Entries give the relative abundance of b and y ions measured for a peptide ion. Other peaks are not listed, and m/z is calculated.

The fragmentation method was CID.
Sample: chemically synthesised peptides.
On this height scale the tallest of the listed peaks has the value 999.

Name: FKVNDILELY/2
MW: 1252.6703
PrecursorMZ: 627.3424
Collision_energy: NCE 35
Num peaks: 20
182.081 150 y1+
276.171 110 b2+
295.165 509 y2+
375.239 30 b3+
415.742 20 b7++
424.208 120 y3+
480.263 210 b8++
489.282 70 b4+
536.805 519 b9++
537.292 490 y4+
553.808 20 y9++
604.309 270 b5+
650.376 60 y5+
717.393 440 b6+
765.403 40 y6+
830.477 450 b7+
879.446 20 y7+
959.520 999 b8+
978.514 70 y8+
1072.604 729 b9+

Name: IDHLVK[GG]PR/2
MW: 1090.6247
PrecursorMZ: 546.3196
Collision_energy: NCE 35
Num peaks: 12
175.119 30 y1+
272.172 160 y2+
366.177 240 b3+
432.264 999 y6++
479.261 210 b4+
489.778 180 y7++
514.310 400 y3+
578.330 170 b5+
613.378 679 y4+
726.462 290 y5+
820.468 120 b6+
863.521 20 y6+

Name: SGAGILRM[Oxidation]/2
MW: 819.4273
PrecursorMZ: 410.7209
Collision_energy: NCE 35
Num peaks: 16
145.061 80 b2+
166.053 90 y1+
216.098 140 b3+
273.119 90 b4+
274.665 20 y4++
322.154 190 y2+
328.198 10 b7++
338.694 330 y6++
367.205 50 y7++
386.203 509 b5+
435.238 999 y3+
499.287 90 b6+
548.323 140 y4+
605.344 410 y5+
655.389 200 b7+
676.381 90 y6+

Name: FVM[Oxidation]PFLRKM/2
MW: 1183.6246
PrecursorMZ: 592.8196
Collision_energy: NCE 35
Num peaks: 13
247.144 95 b2+
394.180 285 b3+
396.233 71 y6++
434.254 71 y3+
469.751 619 y7++
491.232 48 b4+
518.294 166 b8++
519.285 71 y8++
547.338 95 y4+
694.407 48 y5+
791.460 999 y6+
907.486 48 b7+
938.495 119 y7+